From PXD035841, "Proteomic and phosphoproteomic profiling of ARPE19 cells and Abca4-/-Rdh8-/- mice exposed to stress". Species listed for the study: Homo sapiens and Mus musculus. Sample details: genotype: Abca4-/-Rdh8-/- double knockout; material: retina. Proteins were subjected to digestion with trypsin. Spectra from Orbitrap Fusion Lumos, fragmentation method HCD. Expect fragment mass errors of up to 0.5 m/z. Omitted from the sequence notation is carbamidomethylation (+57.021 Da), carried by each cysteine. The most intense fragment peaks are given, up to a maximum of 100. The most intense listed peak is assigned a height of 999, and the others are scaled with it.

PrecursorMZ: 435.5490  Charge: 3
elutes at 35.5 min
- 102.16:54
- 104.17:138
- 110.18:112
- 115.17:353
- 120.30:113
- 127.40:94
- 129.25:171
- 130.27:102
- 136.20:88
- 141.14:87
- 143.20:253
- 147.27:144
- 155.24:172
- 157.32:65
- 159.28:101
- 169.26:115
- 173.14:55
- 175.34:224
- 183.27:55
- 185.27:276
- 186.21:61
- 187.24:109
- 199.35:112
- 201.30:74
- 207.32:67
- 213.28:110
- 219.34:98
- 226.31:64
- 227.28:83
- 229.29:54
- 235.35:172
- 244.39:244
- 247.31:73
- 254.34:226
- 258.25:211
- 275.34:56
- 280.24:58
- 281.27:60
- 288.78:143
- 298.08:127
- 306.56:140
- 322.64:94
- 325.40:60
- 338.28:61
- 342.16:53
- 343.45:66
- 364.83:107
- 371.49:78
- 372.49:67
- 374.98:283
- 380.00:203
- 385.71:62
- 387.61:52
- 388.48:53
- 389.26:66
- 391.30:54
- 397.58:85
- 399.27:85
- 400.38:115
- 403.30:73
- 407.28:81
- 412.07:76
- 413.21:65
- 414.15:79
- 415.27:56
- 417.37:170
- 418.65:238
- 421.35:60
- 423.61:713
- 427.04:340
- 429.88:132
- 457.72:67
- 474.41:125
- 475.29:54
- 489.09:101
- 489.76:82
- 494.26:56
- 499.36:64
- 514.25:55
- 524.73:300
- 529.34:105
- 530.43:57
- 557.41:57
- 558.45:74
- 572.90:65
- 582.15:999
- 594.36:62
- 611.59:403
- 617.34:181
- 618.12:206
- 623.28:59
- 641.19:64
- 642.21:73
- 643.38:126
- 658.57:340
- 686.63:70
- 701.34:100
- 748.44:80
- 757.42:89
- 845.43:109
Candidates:
1. AADAMPHHWIR [99%]
Monoisotopic mass: 1303.6244 Da
Error: +0.6 ppm
Share of listed intensity explained: 37%
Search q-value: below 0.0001
Neutral mass: 1303.625 Da
Order not fixed by the main ion series: W9-I10
Matched peaks:
- imm(M), 104.17
- imm(H), 110.18
- a2, 115.17
- b2, 143.20
- imm(W), 159.28
- y1, 175.34
- b3, 258.25
- y4++, 306.56
- y5++, 374.98
- y6++, 423.61
- precursor-H2O+++, 429.88
- y3, 474.41
- y3 iso1, 475.29
- y7++, 489.09
- y8++, 524.73
- b6, 557.41
- y9++, 582.15
- y4, 611.59
- y5, 748.44
- y6, 845.43